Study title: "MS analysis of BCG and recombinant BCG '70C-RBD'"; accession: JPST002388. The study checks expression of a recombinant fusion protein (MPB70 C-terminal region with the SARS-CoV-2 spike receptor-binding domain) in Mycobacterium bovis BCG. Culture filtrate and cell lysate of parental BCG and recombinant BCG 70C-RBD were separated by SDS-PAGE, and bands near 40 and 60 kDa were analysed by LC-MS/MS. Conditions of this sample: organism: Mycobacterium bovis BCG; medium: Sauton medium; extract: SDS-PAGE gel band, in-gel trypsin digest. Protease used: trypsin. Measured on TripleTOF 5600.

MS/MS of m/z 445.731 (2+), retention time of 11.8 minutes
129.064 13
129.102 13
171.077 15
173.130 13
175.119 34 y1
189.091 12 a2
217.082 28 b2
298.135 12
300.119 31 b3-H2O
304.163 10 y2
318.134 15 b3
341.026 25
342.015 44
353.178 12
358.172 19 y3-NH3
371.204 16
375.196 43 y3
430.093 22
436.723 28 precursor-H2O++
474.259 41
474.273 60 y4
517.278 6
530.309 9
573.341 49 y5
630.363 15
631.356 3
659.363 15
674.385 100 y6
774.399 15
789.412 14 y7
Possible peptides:
1. TDTVVAER - near certain, 99%
Bond coverage: 7 of 7 | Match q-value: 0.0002 | Measured neutral mass: 889.447 Da | Order not shown by the fragments: none